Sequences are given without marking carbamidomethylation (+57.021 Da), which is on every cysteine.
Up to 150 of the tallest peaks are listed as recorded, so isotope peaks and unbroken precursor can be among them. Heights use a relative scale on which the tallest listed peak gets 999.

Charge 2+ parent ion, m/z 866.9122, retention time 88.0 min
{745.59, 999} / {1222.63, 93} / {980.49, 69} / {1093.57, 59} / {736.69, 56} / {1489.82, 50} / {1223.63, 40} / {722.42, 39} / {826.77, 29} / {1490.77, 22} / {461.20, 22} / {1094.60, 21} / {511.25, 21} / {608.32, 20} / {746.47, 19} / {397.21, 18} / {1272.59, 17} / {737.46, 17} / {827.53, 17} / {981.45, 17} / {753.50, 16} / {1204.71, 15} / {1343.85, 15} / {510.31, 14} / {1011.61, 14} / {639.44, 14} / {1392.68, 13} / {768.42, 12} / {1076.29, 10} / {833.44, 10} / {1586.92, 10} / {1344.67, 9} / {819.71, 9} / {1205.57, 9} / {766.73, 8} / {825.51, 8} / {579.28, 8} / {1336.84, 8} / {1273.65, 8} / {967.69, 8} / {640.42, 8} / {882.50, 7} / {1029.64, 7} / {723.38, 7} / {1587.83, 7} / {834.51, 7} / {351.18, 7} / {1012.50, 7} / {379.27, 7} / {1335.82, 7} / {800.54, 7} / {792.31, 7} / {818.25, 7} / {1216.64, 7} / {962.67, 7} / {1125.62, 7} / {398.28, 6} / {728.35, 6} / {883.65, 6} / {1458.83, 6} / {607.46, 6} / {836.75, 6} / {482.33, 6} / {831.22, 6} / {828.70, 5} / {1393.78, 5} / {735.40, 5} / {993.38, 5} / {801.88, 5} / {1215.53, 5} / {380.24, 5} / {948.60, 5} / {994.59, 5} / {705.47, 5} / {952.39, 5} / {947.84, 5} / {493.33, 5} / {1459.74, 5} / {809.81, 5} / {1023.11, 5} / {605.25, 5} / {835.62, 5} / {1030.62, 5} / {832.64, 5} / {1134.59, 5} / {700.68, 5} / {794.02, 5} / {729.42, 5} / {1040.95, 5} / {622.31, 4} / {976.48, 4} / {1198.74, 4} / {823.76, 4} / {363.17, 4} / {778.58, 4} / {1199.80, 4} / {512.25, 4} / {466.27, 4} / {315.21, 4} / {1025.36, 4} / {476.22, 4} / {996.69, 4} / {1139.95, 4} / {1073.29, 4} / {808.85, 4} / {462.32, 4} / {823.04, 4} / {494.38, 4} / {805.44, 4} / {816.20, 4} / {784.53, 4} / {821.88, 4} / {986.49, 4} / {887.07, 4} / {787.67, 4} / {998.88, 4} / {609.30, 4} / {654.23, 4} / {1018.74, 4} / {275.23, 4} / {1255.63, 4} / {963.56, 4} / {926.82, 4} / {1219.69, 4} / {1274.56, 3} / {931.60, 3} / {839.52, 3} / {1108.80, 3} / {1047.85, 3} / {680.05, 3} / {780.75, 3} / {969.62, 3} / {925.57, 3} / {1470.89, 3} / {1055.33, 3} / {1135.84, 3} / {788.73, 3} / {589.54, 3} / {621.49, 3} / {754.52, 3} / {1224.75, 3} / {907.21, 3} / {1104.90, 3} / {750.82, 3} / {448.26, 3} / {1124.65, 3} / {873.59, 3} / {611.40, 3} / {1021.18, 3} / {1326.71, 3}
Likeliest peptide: DQPGIELEENFWQK
Estimated probability: 99%
Elemental formula: C78H113N19O26; Calculated mass: 1731.8104 Da; Mass error: -0.3 ppm; Bond coverage: 6 of 13; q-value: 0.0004; Taxon: Mesomycoplasma hyopneumoniae; Residues the ladder does not order: D1-Q2, P3-I5, N10-F11, W12-K14
Explained peaks: 461.20: y3 | 722.42: y5 | 980.49: y7 | 1093.57: y8 | 1222.63: y9 | 1489.82: y12 | 745.59: y12(2+) | 511.25: b5 | 736.69: y12-18(2+) | 462.32: y3 isotope | 512.25: b5 isotope | 723.38: y5 isotope | 981.45: y7 isotope | 1094.60: y8 isotope | 1223.63: y9 isotope | 1490.77: y12 isotope

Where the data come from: Species listed for the study: Mesomycoplasma hyopneumoniae 232 and Mycoplasma feriruminatoris. Conditions of this sample: strain: 232; material: cells; medium: Hayflick medium without glucose with 0.5% sodium pyruvate; time: 48 h growth. The protease here was trypsin. Spectra from LTQ Orbitrap Velos, fragmentation method CID. Expect fragment mass errors of up to 0.5 m/z.